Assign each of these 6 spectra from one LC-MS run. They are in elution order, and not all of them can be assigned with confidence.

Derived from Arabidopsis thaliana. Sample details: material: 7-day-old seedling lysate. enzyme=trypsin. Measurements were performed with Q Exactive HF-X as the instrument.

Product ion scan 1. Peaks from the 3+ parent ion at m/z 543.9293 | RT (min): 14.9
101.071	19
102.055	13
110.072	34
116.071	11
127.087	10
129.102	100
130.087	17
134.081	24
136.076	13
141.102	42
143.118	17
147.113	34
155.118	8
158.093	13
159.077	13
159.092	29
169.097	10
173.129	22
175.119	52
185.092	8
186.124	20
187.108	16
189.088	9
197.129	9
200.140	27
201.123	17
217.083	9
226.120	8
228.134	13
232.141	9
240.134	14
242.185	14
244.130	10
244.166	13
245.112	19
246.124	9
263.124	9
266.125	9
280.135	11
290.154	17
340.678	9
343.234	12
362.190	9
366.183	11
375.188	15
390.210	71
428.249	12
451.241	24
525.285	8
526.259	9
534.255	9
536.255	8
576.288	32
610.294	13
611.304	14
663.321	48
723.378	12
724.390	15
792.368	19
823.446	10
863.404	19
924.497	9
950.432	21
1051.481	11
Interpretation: [Carbamidomethyl]-KAGHQTSAESWGTGR, 60%; else KAGH[Carbamidomethyl]QTSAESWGTGR, 10%
Fragment matches under the best match:
y1	175.119
y2	232.141
y4	390.210
y5	576.288
y6	663.321
y7	792.368
y8	863.404
y9	950.432
y10	1051.481
b1	186.124
b4	451.241
b5^2	290.154
b6^2	340.678
y1-NH3	158.093
y5-NH3^2	280.135
b2-NH3	240.134
b7-H2O^2	375.188
int(SA)	159.077
int(TS)	189.088
int(ES)	217.083
int(HQ)	266.125
immonium Q	101.071
immonium E	102.055
immonium H	110.072
immonium W	159.092

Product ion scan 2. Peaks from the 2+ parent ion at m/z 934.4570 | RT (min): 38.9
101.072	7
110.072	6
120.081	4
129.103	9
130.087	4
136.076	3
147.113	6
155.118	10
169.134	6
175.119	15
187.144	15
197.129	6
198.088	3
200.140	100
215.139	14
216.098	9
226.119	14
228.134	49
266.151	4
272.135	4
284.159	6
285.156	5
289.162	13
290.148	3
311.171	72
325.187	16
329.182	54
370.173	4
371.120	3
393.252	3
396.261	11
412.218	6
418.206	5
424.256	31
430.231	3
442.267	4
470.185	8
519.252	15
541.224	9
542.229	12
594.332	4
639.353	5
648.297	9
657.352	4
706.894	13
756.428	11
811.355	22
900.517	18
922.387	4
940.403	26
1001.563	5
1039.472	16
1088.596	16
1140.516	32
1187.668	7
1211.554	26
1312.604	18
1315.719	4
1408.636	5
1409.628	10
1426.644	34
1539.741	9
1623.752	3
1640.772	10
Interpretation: [Carbamidomethyl]-GITINTATVEYETENR, 70%
Fragment matches:
y1	175.119
y2	289.162
y3	418.206
y4	519.252
y5	648.297
y6	811.355
y7	940.403
y8	1039.472
y9	1140.516
y10	1211.554
y11	1312.604
y12	1426.644
y13	1539.741
y14	1640.772
b2	228.134
b3	329.182
b4	442.267
b6	657.352
y2-NH3	272.135
y7-H2O	922.387
y12-H2O	1408.636
y12-NH3	1409.628
y14-NH3	1623.752
b3-H2O	311.171
b4-H2O	424.256
b6-H2O	639.353
a2	200.140
int(IT-CO)	187.144
int(IT-H2O)	197.129
int(NT-H2O)	198.088
int(IT)	215.139
int(NT)	216.098
int(TINT)	430.231
immonium Y	136.076

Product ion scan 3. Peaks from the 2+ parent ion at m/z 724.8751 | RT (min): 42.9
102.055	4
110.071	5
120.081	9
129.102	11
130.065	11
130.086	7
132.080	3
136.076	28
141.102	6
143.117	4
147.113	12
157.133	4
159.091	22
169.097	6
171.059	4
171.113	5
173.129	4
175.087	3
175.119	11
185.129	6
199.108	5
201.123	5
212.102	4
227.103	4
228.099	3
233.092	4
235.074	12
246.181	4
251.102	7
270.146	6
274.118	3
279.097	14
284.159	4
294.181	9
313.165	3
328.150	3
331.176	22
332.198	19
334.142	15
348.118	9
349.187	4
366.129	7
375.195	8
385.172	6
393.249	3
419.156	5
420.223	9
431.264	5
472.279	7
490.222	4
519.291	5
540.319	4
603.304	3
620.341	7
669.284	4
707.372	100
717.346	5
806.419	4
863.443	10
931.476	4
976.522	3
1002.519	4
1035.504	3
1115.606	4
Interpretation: unassigned

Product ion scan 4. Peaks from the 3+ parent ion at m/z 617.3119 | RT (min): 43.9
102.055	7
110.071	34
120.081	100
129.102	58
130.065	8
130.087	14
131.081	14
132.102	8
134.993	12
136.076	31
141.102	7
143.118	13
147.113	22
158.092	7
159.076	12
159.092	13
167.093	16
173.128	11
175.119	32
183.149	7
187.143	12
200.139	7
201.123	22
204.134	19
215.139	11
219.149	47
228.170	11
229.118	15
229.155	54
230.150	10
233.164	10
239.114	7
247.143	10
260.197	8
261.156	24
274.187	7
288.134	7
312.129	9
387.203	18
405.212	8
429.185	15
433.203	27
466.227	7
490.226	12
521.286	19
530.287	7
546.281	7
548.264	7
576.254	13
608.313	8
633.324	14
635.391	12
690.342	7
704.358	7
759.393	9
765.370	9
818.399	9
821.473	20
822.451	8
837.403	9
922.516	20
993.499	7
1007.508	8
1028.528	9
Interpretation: FVYAH[Carbamidomethyl]FPINASIGGDGK, 35%; else [Carbamidomethyl]-FVYAHFPINASIGGDGK, 30%
Fragment matches under the best match:
y1	147.113
y2	204.134
y5	433.203
y6	546.281
y7	633.324
y8	704.358
y9	818.399
y11	1028.528
b2	247.143
y1-H2O	129.102
y1-NH3	130.087
a2	219.149
int(YAH[Carbamidomethyl])	429.185
int(YAH[Carbamidomethyl]F)	576.254
immonium H	110.071
immonium F	120.081
immonium Y	136.076

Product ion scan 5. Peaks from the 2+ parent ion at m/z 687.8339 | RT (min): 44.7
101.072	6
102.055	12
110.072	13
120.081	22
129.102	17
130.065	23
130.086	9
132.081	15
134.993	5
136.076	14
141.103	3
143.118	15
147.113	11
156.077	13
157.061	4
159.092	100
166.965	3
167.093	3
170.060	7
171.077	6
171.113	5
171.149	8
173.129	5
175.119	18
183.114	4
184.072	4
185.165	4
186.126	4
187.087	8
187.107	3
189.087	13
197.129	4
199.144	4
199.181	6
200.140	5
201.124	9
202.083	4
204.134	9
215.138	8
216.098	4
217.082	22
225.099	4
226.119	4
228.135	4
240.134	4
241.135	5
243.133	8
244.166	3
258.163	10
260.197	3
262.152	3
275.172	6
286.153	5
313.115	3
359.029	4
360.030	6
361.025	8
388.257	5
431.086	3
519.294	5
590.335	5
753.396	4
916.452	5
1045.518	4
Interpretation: not identified

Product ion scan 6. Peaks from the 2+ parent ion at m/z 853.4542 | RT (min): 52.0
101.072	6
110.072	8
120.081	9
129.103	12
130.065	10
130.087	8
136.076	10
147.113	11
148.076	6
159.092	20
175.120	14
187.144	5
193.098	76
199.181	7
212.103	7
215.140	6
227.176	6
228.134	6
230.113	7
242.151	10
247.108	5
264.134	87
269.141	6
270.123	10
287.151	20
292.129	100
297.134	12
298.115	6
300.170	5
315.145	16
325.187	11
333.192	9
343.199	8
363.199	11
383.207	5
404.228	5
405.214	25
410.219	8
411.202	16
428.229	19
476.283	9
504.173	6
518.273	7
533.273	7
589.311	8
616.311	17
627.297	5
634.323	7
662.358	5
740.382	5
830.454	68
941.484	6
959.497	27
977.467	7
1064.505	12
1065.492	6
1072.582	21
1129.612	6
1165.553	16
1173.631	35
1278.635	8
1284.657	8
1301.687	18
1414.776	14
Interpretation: [Carbamidomethyl]-YALQTLEPAWITSR, 35%
Fragment matches:
y1	175.120
y3	363.199
y4	476.283
y5	662.358
y7	830.454
y8	959.497
y9	1072.582
y10	1173.631
y11	1301.687
y12	1414.776
b2	292.129
b3	405.214
b4	533.273
b5	634.323
y8-H2O	941.484
y11-NH3	1284.657
b5-H2O	616.311
a1	193.098
a2	264.134
int(TL-CO)	187.144
int(QT-H2O)	212.103
int(TL)	215.140
int(QT)	230.113
int(LQ)	242.151
int(WI)	300.170
int(LQT-H2O)	325.187
int(LQT)	343.199
immonium Q	101.072
immonium Y	136.076
immonium W	159.092